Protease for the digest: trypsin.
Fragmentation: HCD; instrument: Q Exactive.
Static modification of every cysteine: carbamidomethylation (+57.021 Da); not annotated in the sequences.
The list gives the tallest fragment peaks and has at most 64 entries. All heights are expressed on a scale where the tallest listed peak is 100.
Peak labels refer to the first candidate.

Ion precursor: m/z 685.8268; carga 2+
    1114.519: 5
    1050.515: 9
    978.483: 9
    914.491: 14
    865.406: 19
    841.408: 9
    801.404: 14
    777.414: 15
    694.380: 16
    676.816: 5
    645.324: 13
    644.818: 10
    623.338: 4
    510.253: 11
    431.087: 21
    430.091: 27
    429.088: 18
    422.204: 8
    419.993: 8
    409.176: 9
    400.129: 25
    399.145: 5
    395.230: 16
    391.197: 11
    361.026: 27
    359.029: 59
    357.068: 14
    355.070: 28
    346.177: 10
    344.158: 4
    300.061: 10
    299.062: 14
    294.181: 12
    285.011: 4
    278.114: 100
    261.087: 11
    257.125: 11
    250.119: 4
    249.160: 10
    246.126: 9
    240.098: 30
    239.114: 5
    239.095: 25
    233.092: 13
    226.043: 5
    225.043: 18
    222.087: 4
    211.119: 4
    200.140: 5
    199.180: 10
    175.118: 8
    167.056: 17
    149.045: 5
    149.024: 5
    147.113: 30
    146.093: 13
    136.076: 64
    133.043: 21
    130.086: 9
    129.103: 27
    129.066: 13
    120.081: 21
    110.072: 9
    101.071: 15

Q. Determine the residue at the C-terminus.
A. Lysine [K].

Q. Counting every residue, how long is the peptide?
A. Number of residues: 11.

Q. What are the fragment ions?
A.
mz,ion
147.113,y1 +K
294.181,y2 +F
395.230,y3 +T
510.253,y4 +D
623.338,y5 +L
694.380,y6 +A
841.408,y7 +M(+15.99)
1114.519,y9 +CL
257.125,b2 +QQ
129.103,y1-H2O
130.086,y1-NH3
777.414,y7-CH4SO
239.114,b2-H2O
240.098,b2-NH3
399.145,b3-H2O
400.129,b3-NH3
101.071,a1
676.816,precursor-H2O^2
120.081,imm. F
133.043,imm. C(cam)

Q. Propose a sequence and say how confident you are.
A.
  QQCLM(+15.99)ALDTFK, probability 99%

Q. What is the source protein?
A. CCAAT/enhancer-binding protein zeta (CEBPZ, Q03701), residues 280 to 290.

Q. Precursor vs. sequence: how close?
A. A theoretical m/z of 685.8258 puts the error at +1.5 ppm.

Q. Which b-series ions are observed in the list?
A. b2.